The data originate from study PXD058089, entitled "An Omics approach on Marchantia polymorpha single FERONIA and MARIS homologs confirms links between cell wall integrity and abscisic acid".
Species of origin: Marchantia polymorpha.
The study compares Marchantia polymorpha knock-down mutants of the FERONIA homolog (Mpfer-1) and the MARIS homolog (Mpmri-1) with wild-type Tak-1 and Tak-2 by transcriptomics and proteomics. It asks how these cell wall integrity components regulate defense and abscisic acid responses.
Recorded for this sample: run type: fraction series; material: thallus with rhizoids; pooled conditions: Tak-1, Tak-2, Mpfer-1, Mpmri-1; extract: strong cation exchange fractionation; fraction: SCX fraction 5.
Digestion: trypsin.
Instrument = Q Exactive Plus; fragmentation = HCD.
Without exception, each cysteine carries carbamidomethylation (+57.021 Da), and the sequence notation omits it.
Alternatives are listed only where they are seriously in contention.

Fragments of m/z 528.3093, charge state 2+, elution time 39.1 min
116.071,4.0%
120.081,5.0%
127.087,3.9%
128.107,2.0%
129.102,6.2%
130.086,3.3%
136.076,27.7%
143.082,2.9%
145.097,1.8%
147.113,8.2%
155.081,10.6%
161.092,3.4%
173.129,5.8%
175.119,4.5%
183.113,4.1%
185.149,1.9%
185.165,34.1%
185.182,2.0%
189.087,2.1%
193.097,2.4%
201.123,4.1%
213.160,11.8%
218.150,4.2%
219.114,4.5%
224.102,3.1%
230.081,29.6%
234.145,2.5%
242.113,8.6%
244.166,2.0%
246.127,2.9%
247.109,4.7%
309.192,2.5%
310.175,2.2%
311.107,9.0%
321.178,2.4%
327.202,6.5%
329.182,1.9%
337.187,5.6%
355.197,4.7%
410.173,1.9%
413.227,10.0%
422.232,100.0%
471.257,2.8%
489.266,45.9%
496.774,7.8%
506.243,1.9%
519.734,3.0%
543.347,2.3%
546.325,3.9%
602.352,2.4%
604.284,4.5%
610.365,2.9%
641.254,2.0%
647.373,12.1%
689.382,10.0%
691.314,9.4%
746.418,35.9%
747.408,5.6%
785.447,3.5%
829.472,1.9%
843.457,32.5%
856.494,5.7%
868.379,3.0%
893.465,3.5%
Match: IVPGSIPASSK
Probability: 0.99
Chemical formula: C47H82N12O15; Precursor mass error: +1.7 ppm; Share of listed intensity explained: 56%; Bond coverage: 7 of 10
Fragment matches: int(PG-CO) (127.087), y1-H2O (129.102), y1-NH3 (130.086), y1 (147.113), int(PG) (155.081), int(SI-CO) (173.129), int(SI-H2O) (183.113), a2 (185.165), int(SI) (201.123), b2 (213.160), int(PGS-H2O) (224.102), y2 (234.145), int(PGS) (242.113), y3 (321.178), int(PGSI) (355.197), y9-H2O^2 (413.227), y9^2 (422.232), y5-H2O (471.257), y5 (489.266), y6 (602.352), y7 (689.382), y9 (843.457)